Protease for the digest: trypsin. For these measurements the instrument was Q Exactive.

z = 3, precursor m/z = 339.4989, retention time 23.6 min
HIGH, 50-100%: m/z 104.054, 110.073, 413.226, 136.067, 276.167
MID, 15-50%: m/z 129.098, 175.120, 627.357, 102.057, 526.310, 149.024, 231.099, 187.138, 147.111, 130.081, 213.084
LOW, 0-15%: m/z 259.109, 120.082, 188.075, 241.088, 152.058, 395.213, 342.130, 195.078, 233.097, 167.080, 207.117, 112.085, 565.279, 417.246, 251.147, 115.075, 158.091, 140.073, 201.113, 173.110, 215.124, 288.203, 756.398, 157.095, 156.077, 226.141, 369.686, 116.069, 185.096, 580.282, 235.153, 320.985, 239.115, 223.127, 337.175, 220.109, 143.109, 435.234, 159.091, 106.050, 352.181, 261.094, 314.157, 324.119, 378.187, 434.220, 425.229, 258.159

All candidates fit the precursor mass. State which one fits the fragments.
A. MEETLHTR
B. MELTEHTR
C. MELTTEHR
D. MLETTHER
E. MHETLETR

Selected: A, MEETLHTR.

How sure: 0.99
Assigned peaks:
immonium E: 102.06
immonium M: 104.05
immonium H: 110.07
y1-NH3: 158.09
y1: 175.12
y3^2+: 207.12
internal ET: 231.10
a2: 233.10
internal HT: 239.12
y2-H2O: 258.16
b2: 261.09
y2: 276.17
y3-H2O: 395.21
y3: 413.23
y7-H2O^2+: 434.22
y4: 526.31
y5: 627.36
y6: 756.40